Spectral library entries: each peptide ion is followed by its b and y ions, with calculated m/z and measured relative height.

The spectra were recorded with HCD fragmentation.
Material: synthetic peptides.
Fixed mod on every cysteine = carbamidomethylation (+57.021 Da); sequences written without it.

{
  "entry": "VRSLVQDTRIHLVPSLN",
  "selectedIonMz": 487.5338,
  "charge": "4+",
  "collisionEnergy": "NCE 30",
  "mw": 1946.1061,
  "peak_mz": [851.492, 798.447, 759.449, 709.915, 653.373, 632.854, 584.844, 567.997, 555.361, 538.986, 528.301, 506.635, 473.612, 456.293, 435.918, 343.209, 246.145, 133.061],
  "rel": [19, 12, 100, 40, 41, 2, 4, 9, 1, 2, 1, 25, 23, 3, 15, 2, 3, 57],
  "label": ["b15++", "b7+", "b13++", "b12++", "b11++", "y11++", "b10++", "b15+++", "b5+", "b14+++", "b9++", "b13+++", "b12+++", "b4+", "b11+++", "b3+", "y2+", "y1+"]
}

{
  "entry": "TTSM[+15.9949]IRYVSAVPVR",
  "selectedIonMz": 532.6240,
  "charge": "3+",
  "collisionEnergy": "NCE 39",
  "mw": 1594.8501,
  "peak_mz": [1126.556, 890.509, 869.419, 747.909, 727.446, 706.355, 697.385, 653.869, 628.378, 580.351, 541.346, 523.809, 470.309, 371.240, 274.187, 271.176, 203.103, 186.124, 175.119],
  "rel": [3, 23, 4, 10, 19, 8, 45, 10, 77, 25, 24, 16, 23, 100, 9, 2, 29, 14, 77],
  "label": ["b10+", "y8+", "b7+", "y13++", "y7+", "b6+", "y12++", "y11++", "y6+", "y10++", "y5+", "y9++", "y4+", "y3+", "y2+", "y5++", "b2+", "y3++", "y1+"]
}

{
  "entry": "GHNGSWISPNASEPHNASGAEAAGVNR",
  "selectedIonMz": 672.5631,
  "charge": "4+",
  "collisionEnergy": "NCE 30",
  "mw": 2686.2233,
  "peak_mz": [1350.651, 1116.539, 1050.960, 1002.496, 968.449, 950.920, 931.459, 924.933, 876.406, 844.427, 839.379, 819.385, 783.866, 752.347, 716.369, 675.829, 639.263, 616.958, 587.326, 516.289, 445.252, 420.193, 388.230, 289.162, 195.088, 175.119],
  "rel": [33, 11, 32, 37, 52, 14, 40, 100, 44, 30, 80, 42, 37, 57, 12, 92, 58, 46, 62, 74, 96, 15, 10, 8, 13, 8],
  "label": ["y14+", "y12+", "b21++", "y11+", "y20++", "b19++", "y10+", "y19++", "y18++", "y9+", "b8+", "y17++", "y16++", "b7+", "y7+", "y14++", "b6+", "y19+++", "y6+", "y5+", "y4+", "b8++", "y3+", "y2+", "b2+", "y1+"]
}

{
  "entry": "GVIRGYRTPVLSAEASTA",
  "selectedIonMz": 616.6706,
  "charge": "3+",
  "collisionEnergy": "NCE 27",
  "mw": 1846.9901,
  "peak_mz": [879.979, 829.455, 785.939, 750.420, 685.899, 606.864, 278.135, 191.103],
  "rel": [29, 99, 100, 71, 19, 2, 3, 30],
  "label": ["b17++", "b16++", "b15++", "b14++", "b13++", "b11++", "y3+", "y2+"]
}

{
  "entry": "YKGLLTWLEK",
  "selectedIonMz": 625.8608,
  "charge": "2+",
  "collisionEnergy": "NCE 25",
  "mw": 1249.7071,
  "peak_mz": [1104.609, 1087.651, 975.566, 959.556, 902.535, 862.482, 789.451, 676.366, 575.355, 575.319, 552.808, 544.329, 462.271, 389.239, 349.187, 292.166, 276.155, 147.113],
  "rel": [10, 1, 8, 100, 7, 3, 21, 15, 8, 5, 1, 27, 9, 6, 3, 43, 10, 13],
  "label": ["b9+", "y9+", "b8+", "y8+", "y7+", "b7+", "y6+", "y5+", "b5+", "y4+", "b9++", "y9++", "b4+", "y3+", "b3+", "b2+", "y2+", "y1+"]
}

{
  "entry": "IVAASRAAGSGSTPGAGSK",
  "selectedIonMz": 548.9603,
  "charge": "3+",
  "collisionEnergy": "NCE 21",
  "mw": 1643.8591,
  "peak_mz": [905.432, 848.411, 797.463, 766.395, 761.379, 740.441, 716.861, 704.357, 681.342, 645.823, 617.325, 602.307, 565.302, 516.278, 514.778, 471.262, 453.220, 442.751, 424.709, 399.235, 370.724, 355.234, 352.682, 335.206, 309.166, 284.197, 258.642, 213.160, 147.113],
  "rel": [1, 1, 1, 8, 1, 1, 100, 1, 8, 4, 1, 1, 1, 3, 1, 1, 1, 1, 1, 1, 1, 1, 1, 1, 1, 3, 1, 22, 1],
  "label": ["y11+", "y10+", "b9+", "y18++", "y9+", "b8+", "y17++", "y8+", "y16++", "y15++", "y7+", "y14++", "b13++", "y6+", "b12++", "b11++", "y11++", "b10++", "y10++", "b9++", "b8++", "b4+", "y8++", "b7++", "y7++", "b3+", "y6++", "b2+", "y1+"]
}

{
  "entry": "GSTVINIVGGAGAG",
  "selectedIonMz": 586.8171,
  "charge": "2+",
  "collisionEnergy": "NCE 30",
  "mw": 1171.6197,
  "peak_mz": [1026.558, 685.388, 601.330, 572.304, 488.246, 458.261, 389.178, 345.177, 332.156, 246.108, 204.098, 147.076],
  "rel": [23, 36, 20, 42, 100, 25, 83, 81, 17, 23, 45, 62],
  "label": ["b12+", "b7+", "y8+", "b6+", "y7+", "b5+", "y6+", "b4+", "y5+", "b3+", "y3+", "y2+"]
}

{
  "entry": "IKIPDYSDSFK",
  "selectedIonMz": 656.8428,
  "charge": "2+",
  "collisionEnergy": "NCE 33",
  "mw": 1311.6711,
  "peak_mz": [1199.594, 1166.573, 1071.499, 1019.504, 958.415, 932.472, 861.362, 746.336, 730.413, 600.301, 583.272, 567.350, 536.253, 496.240, 479.711, 381.213, 355.270, 294.181, 242.186, 147.113],
  "rel": [1, 1, 23, 1, 100, 1, 6, 17, 1, 2, 7, 1, 3, 5, 14, 11, 54, 2, 64, 4],
  "label": ["y10+", "b10+", "y9+", "b9+", "y8+", "b8+", "y7+", "y6+", "b6+", "y10++", "y5+", "b5+", "y9++", "y4+", "y8++", "y3+", "b3+", "y2+", "b2+", "y1+"]
}

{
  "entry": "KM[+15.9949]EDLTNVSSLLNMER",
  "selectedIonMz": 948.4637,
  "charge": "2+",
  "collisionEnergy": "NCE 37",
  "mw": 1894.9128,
  "peak_mz": [1620.790, 1491.747, 1376.720, 1263.636, 1162.589, 1048.546, 949.477, 862.445, 775.413, 662.329, 633.291, 549.245, 304.162, 175.119],
  "rel": [14, 15, 24, 45, 32, 24, 100, 20, 9, 15, 7, 18, 8, 57],
  "label": ["y14+", "y13+", "y12+", "y11+", "y10+", "y9+", "y8+", "y7+", "y6+", "y5+", "b5+", "y4+", "y2+", "y1+"]
}